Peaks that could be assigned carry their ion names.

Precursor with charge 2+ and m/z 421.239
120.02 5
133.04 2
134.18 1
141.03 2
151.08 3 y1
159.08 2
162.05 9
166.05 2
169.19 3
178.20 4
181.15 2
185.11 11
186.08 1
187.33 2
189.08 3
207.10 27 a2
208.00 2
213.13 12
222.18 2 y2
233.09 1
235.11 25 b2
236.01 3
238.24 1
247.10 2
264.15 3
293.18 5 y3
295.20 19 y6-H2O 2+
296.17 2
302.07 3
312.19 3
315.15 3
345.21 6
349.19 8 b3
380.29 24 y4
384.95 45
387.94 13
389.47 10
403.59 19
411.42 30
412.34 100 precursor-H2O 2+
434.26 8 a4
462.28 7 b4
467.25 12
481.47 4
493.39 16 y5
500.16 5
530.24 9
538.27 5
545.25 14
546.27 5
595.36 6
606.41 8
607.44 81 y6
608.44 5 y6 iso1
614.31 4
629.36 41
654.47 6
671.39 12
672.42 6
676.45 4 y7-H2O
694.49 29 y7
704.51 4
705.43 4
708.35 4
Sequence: FSNISAAK[+4.0251] - 0.99
PTMs: a SILAC label on K8
Molecular formula: C37H56[2H]4N10O12
Calculated monoisotopic mass: 840.4643 Da
Intensity explained: 51%
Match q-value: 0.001
Precursor neutral mass: 840.463 Da

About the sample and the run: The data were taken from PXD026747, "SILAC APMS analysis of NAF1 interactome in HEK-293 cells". The sample was prepared from Homo sapiens. Sample conditions: strain: Flp-In T-REx 293; material: cells; time: 3 h induction. The proteins had been digested by trypsin. MS/MS acquired on LTQ Orbitrap Elite. The fragment scans are low resolution (about ±0.5 m/z).